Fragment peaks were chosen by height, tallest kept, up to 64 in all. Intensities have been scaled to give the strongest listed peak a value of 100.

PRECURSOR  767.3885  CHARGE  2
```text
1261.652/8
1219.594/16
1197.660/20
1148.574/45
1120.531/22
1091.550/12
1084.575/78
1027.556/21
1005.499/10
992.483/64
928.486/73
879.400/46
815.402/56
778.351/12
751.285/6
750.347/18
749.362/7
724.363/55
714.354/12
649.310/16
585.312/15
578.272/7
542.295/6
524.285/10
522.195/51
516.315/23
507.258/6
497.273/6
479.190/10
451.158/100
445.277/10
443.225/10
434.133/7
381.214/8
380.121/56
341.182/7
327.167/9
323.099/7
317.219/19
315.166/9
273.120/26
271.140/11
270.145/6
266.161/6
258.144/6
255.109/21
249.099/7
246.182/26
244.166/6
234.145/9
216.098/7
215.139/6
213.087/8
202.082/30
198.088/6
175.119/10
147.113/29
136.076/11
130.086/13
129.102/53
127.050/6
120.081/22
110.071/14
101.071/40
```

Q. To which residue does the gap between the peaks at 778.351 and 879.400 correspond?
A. It works out to 101.049, which fits threonine (T) (residue mass 101.048).

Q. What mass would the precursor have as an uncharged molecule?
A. Using (m/z − 1.00728) × 2, the mass is 1532.762 Da.

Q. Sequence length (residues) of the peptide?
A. 15 residues in total.

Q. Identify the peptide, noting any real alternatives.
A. GSQLGVITEAM[Oxidation]ANAR - very strong, 99%

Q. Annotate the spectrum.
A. 175.119 -> y1; 578.272 -> y5; 649.310 -> y6; 778.351 -> y7; 879.400 -> y8; 992.483 -> y9; 1091.550 -> y10; 1148.574 -> y11; 1261.652 -> y12; 273.120 -> b3; 443.225 -> b5; 542.295 -> b6; 585.312 -> y6-CH4SO; 714.354 -> y7-CH4SO; 815.402 -> y8-CH4SO; 928.486 -> y9-CH4SO; 1027.556 -> y10-CH4SO; 1084.575 -> y11-CH4SO; 1197.660 -> y12-CH4SO; 127.050 -> b2-H2O; 255.109 -> b3-H2O; 524.285 -> b6-H2O; 101.071 -> immonium Q